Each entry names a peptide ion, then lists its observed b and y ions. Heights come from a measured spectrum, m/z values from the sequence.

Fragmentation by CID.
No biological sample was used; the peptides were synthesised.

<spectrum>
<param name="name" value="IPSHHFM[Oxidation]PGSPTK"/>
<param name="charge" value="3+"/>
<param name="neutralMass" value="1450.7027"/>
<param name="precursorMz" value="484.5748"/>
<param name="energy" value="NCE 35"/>
<mz>147.113 173.110 211.144 218.121 245.137 248.160 293.663 298.176 345.213 360.185 367.181 432.245 433.703 435.235 489.267 509.245 510.740 554.256 572.294 577.774 586.320 621.290 653.306 669.817 719.362 733.355 866.398 880.423 1017.482 1020.472 1107.504 1154.541 1241.573</mz>
<intensity>7 2 26 2 2 1 26 5 18 19 43 17 145 40 4 52 11 17 38 58 170 326 38 1000 13 31 11 8 14 1 1 1 1</intensity>
<ion>"y1" "y3^2+" "b2" "b4^2+" "y5^2+" "y2" "y6^2+" "b3" "y3" "b6^2+" "y7^2+" "y4" "b7^2+" "b4" "y5" "y9^2+" "b9^2+" "b10^2+" "b5" "y10^2+" "y6" "y11^2+" "b12^2+" "y12^2+" "b6" "y7" "b7" "y8" "y9" "b9" "b10" "y10" "y11"</ion>
</spectrum>

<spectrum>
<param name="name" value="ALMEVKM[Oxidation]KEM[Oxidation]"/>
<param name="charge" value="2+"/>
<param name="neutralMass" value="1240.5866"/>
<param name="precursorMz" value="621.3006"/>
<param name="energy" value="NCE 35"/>
<mz>185.128 295.096 316.169 349.664 399.198 410.209 423.191 445.212 463.720 474.256 529.240 538.778 544.280 570.226 585.782 672.375 698.321 797.390 819.410 926.432 947.505 1057.473 1076.548</mz>
<intensity>51 74 88 9 125 9 246 307 123 71 1000 716 242 411 138 52 574 482 119 285 246 179 196</intensity>
<ion>"b2" "y2" "b3" "y5^2+" "y6^2+" "b7^2+" "y3" "b4" "y7^2+" "b8^2+" "y8^2+" "b9^2+" "b5" "y4" "y9^2+" "b6" "y5" "y6" "b7" "y7" "b8" "y8" "b9"</ion>
</spectrum>

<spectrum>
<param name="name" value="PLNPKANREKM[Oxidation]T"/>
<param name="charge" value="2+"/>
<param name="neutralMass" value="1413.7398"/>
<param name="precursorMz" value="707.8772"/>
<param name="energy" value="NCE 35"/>
<mz>211.144 267.101 311.190 325.187 395.196 422.240 433.213 446.262 497.261 524.238 545.787 550.335 574.830 602.809 621.372 648.348 659.351 680.340 735.415 794.383 865.420 891.516 993.515 1020.559 1090.567 1148.653 1204.610</mz>
<intensity>30 47 1 254 28 16 3 9 59 11 124 37 419 537 51 134 1000 34 17 117 181 32 43 84 648 65 49</intensity>
<ion>"b2" "y2" "b6^2+" "b3" "y3" "b4" "y7^2+" "b8^2+" "y8^2+" "y4" "y9^2+" "b5" "b10^2+" "y10^2+" "b6" "b11^2+" "y11^2+" "y5" "b7" "y6" "y7" "b8" "y8" "b9" "y9" "b10" "y10"</ion>
</spectrum>

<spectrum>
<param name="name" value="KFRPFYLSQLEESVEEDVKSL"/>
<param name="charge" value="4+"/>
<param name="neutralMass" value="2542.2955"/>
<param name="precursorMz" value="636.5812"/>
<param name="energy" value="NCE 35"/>
<mz>219.134 226.136 265.166 276.171 280.490 281.166 318.185 345.687 347.196 347.229 410.208 420.232 427.577 432.272 446.297 459.743 470.591 476.774 503.259 520.290 529.325 542.616 561.324 567.780 575.638 584.319 618.653 632.301 640.861 661.667 676.393 690.367 700.009 705.382 733.032 752.872 756.718 769.904 796.388 813.420 819.409 839.456 862.954 918.478 927.475 934.462 952.540 991.997 1005.510 1039.572 1049.510 1056.523 1099.044 1134.552 1134.573 1163.092 1167.631 1263.595 1280.715</mz>
<intensity>132 1 1 1 1 3 1 8 105 105 22 6 19 2 34 16 38 20 12 14 5 90 76 14 60 54 143 1 39 63 1 123 113 100 231 1 3 101 8 186 209 16 235 26 100 1 2 18 8 1 190 1 1000 5 5 44 1 1 1</intensity>
<ion>"y2" "b5^3+" "b4^2+" "b2" "b6^3+" "y5^2+" "b7^3+" "y6^2+" "b8^3+" "y3" "y7^2+" "b6^2+" "b10^3+" "b3" "y4" "y8^2+" "b11^3+" "b7^2+" "y9^2+" "b8^2+" "b4" "b13^3+" "y5" "y10^2+" "b14^3+" "b9^2+" "b15^3+" "y11^2+" "b10^2+" "b16^3+" "b5" "y6" "b17^3+" "b11^2+" "b18^3+" "y13^2+" "y19^3+" "b12^2+" "y14^2+" "b13^2+" "y7" "b6" "b14^2+" "y8" "b15^2+" "y16^2+" "b7" "b16^2+" "y9" "b8" "b17^2+" "y18^2+" "b18^2+" "y10" "y19^2+" "b19^2+" "b9" "y11" "b10"</ion>
</spectrum>

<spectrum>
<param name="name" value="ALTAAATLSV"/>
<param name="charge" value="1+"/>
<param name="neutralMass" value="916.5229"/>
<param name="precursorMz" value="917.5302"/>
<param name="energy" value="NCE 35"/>
<mz>286.176 318.202 357.213 419.250 428.250 490.287 499.287 561.324 600.335 632.361 713.419 733.409 800.451 846.493</mz>
<intensity>6 2 18 6 72 27 138 51 294 41 1000 32 750 3</intensity>
<ion>"b3" "y3" "b4" "y4" "b5" "y5" "b6" "y6" "b7" "y7" "b8" "y8" "b9" "y9"</ion>
</spectrum>